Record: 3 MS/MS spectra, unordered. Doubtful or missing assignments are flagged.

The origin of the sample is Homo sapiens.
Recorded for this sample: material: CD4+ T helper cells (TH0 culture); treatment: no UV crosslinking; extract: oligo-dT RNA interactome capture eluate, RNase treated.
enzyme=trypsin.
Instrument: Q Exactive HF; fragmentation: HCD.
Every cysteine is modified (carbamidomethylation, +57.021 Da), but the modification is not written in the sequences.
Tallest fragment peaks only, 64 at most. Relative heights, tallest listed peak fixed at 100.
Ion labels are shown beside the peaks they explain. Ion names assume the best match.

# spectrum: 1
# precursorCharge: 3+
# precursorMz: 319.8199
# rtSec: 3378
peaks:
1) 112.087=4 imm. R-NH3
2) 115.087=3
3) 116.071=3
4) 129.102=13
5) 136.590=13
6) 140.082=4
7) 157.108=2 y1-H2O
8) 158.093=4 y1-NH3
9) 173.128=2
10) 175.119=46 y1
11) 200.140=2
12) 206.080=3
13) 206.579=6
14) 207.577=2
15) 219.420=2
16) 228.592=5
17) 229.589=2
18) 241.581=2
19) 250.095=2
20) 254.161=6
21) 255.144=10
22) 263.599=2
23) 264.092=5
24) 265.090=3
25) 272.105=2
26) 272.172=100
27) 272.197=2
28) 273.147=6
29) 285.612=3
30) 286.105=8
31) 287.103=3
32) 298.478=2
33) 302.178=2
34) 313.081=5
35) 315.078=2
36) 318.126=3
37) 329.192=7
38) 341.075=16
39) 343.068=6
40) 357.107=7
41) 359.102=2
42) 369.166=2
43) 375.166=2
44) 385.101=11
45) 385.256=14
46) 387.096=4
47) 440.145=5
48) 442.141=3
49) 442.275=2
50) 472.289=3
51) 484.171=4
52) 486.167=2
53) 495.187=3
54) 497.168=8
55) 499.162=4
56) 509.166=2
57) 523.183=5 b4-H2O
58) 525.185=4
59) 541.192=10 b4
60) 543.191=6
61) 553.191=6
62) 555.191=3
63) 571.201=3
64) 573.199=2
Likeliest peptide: YTM[Oxidation]EGKGR
Estimated confidence: medium, 75%

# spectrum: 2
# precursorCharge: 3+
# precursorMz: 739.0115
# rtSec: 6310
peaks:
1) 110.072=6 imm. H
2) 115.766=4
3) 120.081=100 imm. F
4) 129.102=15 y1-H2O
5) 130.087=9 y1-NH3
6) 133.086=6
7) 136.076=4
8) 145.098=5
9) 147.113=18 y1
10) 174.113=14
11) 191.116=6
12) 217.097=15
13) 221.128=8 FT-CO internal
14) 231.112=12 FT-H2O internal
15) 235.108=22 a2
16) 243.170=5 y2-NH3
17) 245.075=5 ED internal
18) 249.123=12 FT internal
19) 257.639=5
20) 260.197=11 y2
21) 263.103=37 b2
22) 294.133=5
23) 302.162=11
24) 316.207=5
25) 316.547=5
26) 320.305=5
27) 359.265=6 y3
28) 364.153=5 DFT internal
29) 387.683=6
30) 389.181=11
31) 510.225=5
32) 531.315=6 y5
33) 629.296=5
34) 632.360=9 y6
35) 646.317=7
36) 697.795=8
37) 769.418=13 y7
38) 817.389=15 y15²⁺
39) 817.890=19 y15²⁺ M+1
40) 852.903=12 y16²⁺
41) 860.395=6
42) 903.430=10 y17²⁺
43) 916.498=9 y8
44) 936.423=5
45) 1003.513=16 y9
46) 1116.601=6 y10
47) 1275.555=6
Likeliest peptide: FDFTASGEDELSFHTGDVLK
Estimated confidence: high, 99%

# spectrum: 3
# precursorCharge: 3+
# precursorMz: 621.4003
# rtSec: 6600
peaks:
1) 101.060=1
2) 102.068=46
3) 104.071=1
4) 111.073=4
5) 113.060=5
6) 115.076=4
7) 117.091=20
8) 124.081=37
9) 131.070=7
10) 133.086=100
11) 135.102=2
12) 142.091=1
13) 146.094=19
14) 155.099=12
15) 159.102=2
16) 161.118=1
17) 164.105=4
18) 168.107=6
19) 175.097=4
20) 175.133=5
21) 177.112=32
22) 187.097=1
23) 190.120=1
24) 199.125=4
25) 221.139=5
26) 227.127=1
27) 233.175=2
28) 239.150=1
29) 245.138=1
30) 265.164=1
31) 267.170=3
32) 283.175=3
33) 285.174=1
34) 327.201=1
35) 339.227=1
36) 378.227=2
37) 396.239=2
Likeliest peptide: not identified